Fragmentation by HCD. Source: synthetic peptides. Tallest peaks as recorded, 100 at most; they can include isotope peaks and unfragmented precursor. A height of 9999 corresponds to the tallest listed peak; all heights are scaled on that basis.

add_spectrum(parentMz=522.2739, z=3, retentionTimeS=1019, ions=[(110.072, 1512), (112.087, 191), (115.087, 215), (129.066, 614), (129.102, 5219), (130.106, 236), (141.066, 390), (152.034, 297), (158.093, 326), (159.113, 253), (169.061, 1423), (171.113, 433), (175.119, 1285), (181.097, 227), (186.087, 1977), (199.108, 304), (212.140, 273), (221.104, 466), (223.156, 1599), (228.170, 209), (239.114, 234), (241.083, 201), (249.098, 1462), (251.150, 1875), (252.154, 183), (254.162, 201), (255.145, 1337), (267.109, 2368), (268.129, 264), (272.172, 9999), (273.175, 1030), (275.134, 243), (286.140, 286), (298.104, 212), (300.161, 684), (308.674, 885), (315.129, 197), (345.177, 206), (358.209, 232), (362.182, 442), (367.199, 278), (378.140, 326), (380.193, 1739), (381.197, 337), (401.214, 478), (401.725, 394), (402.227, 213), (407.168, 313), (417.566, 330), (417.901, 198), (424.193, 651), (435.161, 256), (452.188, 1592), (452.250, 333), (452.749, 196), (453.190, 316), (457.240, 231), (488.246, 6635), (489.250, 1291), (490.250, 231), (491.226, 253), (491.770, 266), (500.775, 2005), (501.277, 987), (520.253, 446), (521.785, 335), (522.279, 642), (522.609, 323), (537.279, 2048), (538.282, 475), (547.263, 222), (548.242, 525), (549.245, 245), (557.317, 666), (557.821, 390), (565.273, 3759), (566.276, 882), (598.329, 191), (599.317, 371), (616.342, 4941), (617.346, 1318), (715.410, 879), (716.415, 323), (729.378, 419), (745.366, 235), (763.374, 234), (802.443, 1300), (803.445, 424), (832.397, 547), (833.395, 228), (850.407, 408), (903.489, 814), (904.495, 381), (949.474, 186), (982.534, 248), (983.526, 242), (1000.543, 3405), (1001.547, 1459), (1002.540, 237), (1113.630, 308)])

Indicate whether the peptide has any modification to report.
No, none to report.

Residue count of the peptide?
14 residues in total.

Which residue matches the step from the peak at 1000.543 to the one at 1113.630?
The gap is 113.087, which matches leucine or isoleucine (L/I), residue mass 113.084.

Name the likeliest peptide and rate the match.
GQEHLPTSVKSEPR
Conf.: 99%

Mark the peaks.
110.072 imm(H); 112.087 imm(R-NH3); 158.093 a2; 169.061 b2-NH3; 171.113 int. PT-CO; 175.119 y1; 181.097 int. PT-H2O; 186.087 b2; 199.108 int. PT; 223.156 int. HL-CO; 228.170 int. VK; 239.114 int. EH-CO; 249.098 int. EH-H2O; 251.150 int. HL; 252.154 int. HL isotope; 254.162 y2-H2O; 255.145 y2-NH3; 267.109 int. EH; 268.129 int. PTS-H2O; 272.172 y2; 273.175 y2 isotope; 286.140 int. PTS; 298.104 b3-NH3; 300.161 y5-NH3++; 308.674 y5++; 315.129 b3; 345.177 int. KSE; 358.209 y6++; 362.182 int. EHL-H2O; 380.193 int. EHL; 381.197 int. EHL isotope; 401.214 y3; 401.725 y7++; 402.227 y7++ isotope; 417.566 y11+++; 417.901 y11+++ isotope; 424.193 a4; 435.161 b4-NH3; 452.188 b4; 452.250 y8++; 452.749 y8++ isotope; 453.190 b4 isotope; 488.246 y4; 489.250 y4 isotope; 490.250 y4 2nd isotope; 491.770 y9-H2O++; 500.775 y9++; 501.277 y9++ isotope; 537.279 a5; 538.282 a5 isotope; 547.263 b5-H2O; 548.242 b5-NH3; 549.245 b5-NH3 isotope; 557.317 y10++; 557.821 y10++ isotope; 565.273 b5; 566.276 b5 isotope; 598.329 y5-H2O; 599.317 y5-NH3; 616.342 y5; 617.346 y5 isotope; 715.410 y6; 716.415 y6 isotope; 745.366 b7-H2O; 763.374 b7; 802.443 y7; 803.445 y7 isotope; 832.397 b8-H2O; 833.395 b8-H2O isotope; 850.407 b8; 903.489 y8; 904.495 y8 isotope; 949.474 b9; 982.534 y9-H2O; 1000.543 y9; 1001.547 y9 isotope; 1113.630 y10